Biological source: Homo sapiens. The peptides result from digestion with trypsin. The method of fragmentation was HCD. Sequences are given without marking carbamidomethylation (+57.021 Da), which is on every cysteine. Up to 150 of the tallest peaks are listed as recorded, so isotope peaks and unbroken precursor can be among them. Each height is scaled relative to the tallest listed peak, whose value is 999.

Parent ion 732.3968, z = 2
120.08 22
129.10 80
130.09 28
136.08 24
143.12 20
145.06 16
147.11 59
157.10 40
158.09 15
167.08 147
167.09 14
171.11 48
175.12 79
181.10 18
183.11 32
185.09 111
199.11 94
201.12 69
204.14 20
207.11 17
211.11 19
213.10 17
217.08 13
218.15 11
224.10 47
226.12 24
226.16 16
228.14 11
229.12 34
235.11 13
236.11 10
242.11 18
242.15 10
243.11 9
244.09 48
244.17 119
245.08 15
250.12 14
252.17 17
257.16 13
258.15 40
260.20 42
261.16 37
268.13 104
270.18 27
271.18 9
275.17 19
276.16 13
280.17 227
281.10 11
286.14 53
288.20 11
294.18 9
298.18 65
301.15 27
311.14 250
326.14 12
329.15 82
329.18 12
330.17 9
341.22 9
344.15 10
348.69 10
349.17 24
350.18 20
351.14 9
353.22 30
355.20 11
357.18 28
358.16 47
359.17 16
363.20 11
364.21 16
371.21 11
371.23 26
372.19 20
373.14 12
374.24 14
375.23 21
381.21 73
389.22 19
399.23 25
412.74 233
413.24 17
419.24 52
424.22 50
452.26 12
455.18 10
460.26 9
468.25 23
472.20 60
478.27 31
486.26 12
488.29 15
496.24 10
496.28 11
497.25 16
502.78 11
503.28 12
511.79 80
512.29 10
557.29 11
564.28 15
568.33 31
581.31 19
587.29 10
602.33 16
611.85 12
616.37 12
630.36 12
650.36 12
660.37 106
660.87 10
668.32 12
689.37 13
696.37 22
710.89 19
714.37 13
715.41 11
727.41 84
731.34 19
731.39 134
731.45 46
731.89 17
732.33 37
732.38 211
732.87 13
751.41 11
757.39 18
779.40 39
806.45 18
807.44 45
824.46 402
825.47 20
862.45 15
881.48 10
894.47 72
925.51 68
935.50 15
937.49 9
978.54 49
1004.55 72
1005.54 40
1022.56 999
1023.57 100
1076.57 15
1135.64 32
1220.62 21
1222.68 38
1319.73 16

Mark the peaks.
- 1022.56: y(9)
- 824.46: y(7)
- 311.14: b(3)-18
- 412.74: y(7)^2
- 280.17: internal PSL-18
- 167.08: internal PS-18
- 244.17: y(2)
- 185.09: internal PS
- 660.37: y(12)^2
- 1023.57: y(9) 13C
- 199.11: internal PT
- 727.41: y(6)
- 329.15: b(3)
- 129.10: y(1)-18
- 511.79: y(9)^2
- 1004.55: y(9)-18
- 201.12: internal SL
- 925.51: y(8)
- 298.18: internal PSL
- 147.11: y(1)
- 424.22: b(4)-18
- 171.11: internal PT-28
- 224.10: b(2)-18
- 807.44: y(7)-17
- 157.10: internal PS-28
- 1005.54: y(9)-17
- 1222.68: y(11)
- 183.11: internal SL-18
- 1135.64: y(10)
- 568.33: y(10)^2
- 130.09: y(1)-17
- 301.15: a(3)
- 399.23: internal SLPT
- 1220.62: b(11)
- 825.47: y(7) 13C
- 581.31: internal PPTRE
- 181.10: internal PT-18
- 806.45: y(7)-18
- 242.11: b(2)
- 413.24: y(7)^2 13C
- 145.06: b(1)
- 1319.73: y(12)
- 364.21: y(6)^2
- 226.16: y(2)-18
- 503.28: y(9)-18^2 13C
- 650.36: internal PTPPTR
- 630.36: y(5)
- 452.26: internal PPTR
- 611.85: y(11)^2
- 502.78: y(9)-18^2
- 496.28: internal PSLPT
- 355.20: y(3)-18
- 660.87: y(12)^2 13C
- 512.29: y(9)^2 13C

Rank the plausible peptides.
[Carbamyl]-TPSLPTPPTREPK (confidence 99%)

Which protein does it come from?
Microtubule-associated protein tau (MAPT, P10636), residues 529 to 541.